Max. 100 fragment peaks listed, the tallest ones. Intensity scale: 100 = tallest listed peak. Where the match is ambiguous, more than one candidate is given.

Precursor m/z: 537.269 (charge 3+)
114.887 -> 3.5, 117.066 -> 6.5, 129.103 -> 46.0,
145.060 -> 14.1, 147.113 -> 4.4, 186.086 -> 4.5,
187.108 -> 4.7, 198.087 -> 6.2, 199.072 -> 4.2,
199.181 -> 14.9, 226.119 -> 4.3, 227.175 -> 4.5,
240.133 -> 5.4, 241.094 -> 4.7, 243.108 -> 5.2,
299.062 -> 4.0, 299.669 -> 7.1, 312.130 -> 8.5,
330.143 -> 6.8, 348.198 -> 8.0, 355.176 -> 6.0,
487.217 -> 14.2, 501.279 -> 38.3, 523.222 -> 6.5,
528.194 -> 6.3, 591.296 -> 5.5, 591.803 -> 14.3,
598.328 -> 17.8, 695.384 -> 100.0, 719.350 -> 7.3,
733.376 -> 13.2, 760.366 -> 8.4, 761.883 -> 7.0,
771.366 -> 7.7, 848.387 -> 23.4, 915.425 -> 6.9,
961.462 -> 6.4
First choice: SGGGAVGGEKDPPPAGTR
P(correct): 90%
Chemical formula: C66H108N22O25 | Monoisotopic mass: 1608.7856 Da | Intensity explained: 57% | Bonds covered: 7 of 17 | Protein's organism: Canis lupus | Neutral mass: 1608.785 Da | Residues the ladder does not order: G3-A5, G7-D11, P14-R18
Matched peaks: a2 117.07, b2 145.06, int GGA 186.09, int PAG 226.12, b4-H2O 241.09, int GGGA 243.11, y6++ 299.67, b5-H2O 312.13, b5 330.14, y7++ 348.20, y5 501.28, y12++ 591.30, y6 598.33, y7 695.38, y16++ 733.38, y17++ 761.88, b11 915.43

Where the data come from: The sample analysed here came from Canis lupus familiaris. Conditions of this sample: strain: MDCK; material: small extracellular vesicles (100,000 g pellet) from conditioned medium; medium: culture medium without fetal bovine serum. The digestion used trypsin. Instrument | Q Exactive.